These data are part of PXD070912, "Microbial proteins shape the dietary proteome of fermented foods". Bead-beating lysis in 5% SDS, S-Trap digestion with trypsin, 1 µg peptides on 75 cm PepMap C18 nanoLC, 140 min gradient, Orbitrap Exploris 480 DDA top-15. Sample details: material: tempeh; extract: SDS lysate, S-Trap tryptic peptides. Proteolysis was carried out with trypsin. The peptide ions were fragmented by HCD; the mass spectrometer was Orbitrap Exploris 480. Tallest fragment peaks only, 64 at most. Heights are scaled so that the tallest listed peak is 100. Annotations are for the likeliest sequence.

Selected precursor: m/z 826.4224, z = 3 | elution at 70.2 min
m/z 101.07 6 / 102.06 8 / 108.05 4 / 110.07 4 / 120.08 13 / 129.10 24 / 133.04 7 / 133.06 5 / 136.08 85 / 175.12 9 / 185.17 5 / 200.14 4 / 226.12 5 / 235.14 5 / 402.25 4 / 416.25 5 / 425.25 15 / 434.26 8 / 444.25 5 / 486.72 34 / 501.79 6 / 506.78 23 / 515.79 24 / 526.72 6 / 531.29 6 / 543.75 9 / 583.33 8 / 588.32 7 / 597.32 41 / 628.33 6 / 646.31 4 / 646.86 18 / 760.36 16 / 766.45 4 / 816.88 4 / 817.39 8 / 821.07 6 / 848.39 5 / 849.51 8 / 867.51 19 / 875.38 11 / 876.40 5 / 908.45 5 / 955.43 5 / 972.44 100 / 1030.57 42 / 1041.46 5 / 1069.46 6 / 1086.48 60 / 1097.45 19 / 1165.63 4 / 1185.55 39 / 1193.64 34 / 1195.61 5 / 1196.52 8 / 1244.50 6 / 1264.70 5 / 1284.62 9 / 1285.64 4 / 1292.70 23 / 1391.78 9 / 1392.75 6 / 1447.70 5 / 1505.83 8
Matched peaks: 175.12 y1 +R, 402.25 y3 +NL, 531.29 y4 +E, 646.31 y5 +D, 760.36 y6 +N, 875.38 y7 +D, 972.44 y8 +P, 486.72 y8(2+), 1086.48 y9 +N, 543.75 y9(2+), 1185.55 y10 +V, 1284.62 y11 +V, 1447.70 y12 +Y, 766.45 b8, 867.51 b9 +T, 434.26 b9(2+), 1030.57 b10 +Y, 515.79 b10(2+), 1193.64 b11 +Y, 597.32 b11(2+), 1292.70 b12 +V, 646.86 b12(2+), 1391.78 b13 +V, 1505.83 b14 +N, 1069.46 y9-NH3, 425.25 b9-H2O(2+), 506.78 b10-H2O(2+), 588.32 b11-H2O(2+), 1165.63 a11, 1264.70 a12, 226.12 int(PAG), 102.06 imm E, 136.08 imm Y
Call: ALRVPAGTTYYVVNPDNDENLR
Match probability: 0.99
Modified residues: none | Elemental formula: C108H169N31O36 | Theoretical neutral mass: 2476.2347 Da | Cleavages seen: 13 of 21 | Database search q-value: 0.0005